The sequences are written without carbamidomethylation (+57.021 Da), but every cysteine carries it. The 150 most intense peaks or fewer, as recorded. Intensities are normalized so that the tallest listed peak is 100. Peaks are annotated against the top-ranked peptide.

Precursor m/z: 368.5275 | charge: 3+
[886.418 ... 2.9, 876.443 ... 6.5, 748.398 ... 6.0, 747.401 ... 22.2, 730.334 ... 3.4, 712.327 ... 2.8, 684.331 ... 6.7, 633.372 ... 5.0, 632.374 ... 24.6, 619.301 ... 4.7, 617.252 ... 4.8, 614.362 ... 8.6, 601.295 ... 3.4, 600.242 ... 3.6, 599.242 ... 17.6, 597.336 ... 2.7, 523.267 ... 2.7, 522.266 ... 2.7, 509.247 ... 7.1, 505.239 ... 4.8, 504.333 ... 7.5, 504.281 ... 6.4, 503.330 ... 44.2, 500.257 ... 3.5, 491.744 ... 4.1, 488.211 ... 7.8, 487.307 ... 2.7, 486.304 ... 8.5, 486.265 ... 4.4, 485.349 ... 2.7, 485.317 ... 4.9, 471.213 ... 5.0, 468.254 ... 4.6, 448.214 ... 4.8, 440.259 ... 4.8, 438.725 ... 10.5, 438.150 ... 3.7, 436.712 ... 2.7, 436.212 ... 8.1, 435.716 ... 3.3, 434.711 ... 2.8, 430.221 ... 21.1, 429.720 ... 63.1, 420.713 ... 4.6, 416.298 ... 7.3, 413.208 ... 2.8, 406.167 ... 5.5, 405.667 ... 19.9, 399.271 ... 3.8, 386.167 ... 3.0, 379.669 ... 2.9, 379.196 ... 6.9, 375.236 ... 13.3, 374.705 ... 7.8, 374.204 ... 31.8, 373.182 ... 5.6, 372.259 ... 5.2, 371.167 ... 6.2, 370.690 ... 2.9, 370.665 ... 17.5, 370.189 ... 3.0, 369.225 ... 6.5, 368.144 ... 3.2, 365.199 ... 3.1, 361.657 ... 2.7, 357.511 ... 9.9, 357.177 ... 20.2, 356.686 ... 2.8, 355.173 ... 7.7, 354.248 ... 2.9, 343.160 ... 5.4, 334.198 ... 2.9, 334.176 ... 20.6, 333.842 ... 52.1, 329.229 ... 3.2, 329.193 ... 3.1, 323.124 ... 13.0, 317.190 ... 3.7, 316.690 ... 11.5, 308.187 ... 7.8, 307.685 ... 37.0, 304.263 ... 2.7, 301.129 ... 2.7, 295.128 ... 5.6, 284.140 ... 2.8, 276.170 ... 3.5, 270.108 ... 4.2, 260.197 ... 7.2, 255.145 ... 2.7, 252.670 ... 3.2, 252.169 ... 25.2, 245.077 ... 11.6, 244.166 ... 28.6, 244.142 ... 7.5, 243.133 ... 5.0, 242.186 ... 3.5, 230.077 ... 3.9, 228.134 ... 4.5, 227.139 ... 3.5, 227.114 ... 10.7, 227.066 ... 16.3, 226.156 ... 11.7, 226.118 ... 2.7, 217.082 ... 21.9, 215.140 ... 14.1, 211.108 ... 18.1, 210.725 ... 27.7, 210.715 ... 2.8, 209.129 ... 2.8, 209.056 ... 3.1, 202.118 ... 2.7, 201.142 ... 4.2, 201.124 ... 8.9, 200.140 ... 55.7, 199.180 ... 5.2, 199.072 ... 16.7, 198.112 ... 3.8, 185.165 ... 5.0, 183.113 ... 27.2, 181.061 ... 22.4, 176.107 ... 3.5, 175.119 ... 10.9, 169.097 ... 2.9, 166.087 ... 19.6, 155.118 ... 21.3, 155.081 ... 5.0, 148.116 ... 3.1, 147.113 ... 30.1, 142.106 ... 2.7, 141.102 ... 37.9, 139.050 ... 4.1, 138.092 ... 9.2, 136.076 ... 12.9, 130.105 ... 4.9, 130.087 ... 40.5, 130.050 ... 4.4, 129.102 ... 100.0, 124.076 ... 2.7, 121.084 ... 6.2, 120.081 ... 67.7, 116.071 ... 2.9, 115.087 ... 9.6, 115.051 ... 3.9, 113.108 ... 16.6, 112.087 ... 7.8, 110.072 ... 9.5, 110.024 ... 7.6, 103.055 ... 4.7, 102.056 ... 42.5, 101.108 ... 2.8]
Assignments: 129.102 [y1-H2O]; 429.720 [y7-H2O++]; 200.140 [a2]; 503.330 [y4]; 102.056 [imm(E)]; 130.087 [y1-NH3]; 307.685 [y5-H2O++]; 374.204 [y6++]; 147.113 [y1]; 252.169 [y4++]; 632.374 [y5]; 747.401 [y6]; 430.221 [y7-H2O++ M+1]; 357.177 [b3]; 211.108 [b2-NH3]; 316.690 [y5++]; 438.725 [y7++]; 614.362 [y5-H2O]; 486.304 [y4-NH3]; 308.187 [y5-H2O++ M+1]; 488.211 [int DESR]; 112.087 [imm(R-NH3)]; 374.705 [y6++ M+1]; 355.173 [int ESR-H2O]; 504.333 [y4 M+1]; 416.298 [y3]; 260.197 [y2]; 876.443 [y7]; 748.398 [y6 M+1]; 373.182 [int ESR]; 633.372 [y5 M+1]; 130.105 [y1-H2O M+1]; 485.317 [y4-H2O]; 228.134 [b2]; 486.265 [y8-H2O++]; 201.142 [a2 M+1]; 399.271 [y3-NH3]; 317.190 [y5++ M+1]; 242.186 [y2-H2O]; 252.670 [y4++ M+1]; 148.116 [y1 M+1]; 365.199 [y6-H2O++]; 101.108 [imm(K)]; 487.307 [y4-NH3 M+1]
Proposed sequence: NLEDESRLK
Confidence in the match: 0.99
Runners-up: -
PTMs: none; Calculated mass: 1102.5619 Da; Precursor mass error: -1.1 ppm; Backbone bonds with an ion: 7 of 8; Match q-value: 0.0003; Measured neutral mass: 1102.561 Da

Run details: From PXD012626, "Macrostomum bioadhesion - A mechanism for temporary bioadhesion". The biological material was derived from Macrostomum lignano. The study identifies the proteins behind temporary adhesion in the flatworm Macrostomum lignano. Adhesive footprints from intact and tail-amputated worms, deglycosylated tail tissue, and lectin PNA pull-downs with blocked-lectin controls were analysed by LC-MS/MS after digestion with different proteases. Conditions of this sample: strain: DV1. The proteins had been digested by trypsin. MS2 spectra: HCD, acquired on Q Exactive.